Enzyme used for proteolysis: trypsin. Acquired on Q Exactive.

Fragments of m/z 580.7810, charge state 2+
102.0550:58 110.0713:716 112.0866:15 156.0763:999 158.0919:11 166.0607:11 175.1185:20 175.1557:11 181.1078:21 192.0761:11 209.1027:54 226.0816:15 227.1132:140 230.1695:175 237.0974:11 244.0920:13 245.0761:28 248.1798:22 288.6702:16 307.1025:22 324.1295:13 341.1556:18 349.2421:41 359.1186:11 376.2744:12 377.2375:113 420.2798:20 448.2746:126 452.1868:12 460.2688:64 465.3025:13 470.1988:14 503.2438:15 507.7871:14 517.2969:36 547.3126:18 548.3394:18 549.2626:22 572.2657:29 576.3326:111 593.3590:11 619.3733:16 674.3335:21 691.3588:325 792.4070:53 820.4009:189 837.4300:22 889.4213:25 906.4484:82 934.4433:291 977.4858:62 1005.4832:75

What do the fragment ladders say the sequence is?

At charge 2+, a precursor m/z of 580.7810 gives a neutral mass of 1159.547 Da.

y-ion series, C-terminus onward, starting at 19.018 (water plus a proton):
y1 156.0763: +137.0585 = H
y2 227.1132: +71.0369 = A
y3 341.1556: +114.0424 = N
y4 470.1988: +129.0432 = E
From: last y ion; to: whole peptide (MH+); difference: 690.36 = a gap, not read here

We read the b series from the N-terminus, starting from a proton (1.007):
b1 377.2375: +376.2302 = F with the terminal +229.16
b2 448.2746: +71.0371 = A
b3 576.3326: +128.0580 = Q
b4 691.3588: +115.0262 = D
b5 820.4009: +129.0421 = E
b6 934.4433: +114.0424 = N
b7 1005.4832: +71.0399 = A
From the final b ion to the full peptide (MH+, water subtracted): 137.06 = H

The peptide assignment is (tmt)-FAQDENAH, for which the calculated mass is 1159.546 Da.

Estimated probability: 99%
Fragment annotation: {"imm. E": 102.06, "imm. H": 110.07, "y1": 156.08, "y2-H2O": 209.10, "y2": 227.11, "cleaved tag": 230.17, "int(QD)": 244.09, "int(DE)": 245.08, "y3-NH3": 324.13, "y3": 341.16, "a1": 349.24, "int(DEN)": 359.12, "b1": 377.24, "a2": 420.28, "b2": 448.27, "y4-H2O": 452.19, "y4": 470.20, "a3": 548.34, "precursor-NH3^2+": 572.27, "b3": 576.33, "b4-NH3": 674.33, "b4": 691.36, "a5": 792.41, "b5": 820.40, "a6": 906.45, "b6": 934.44, "a7": 977.49, "b7": 1005.48}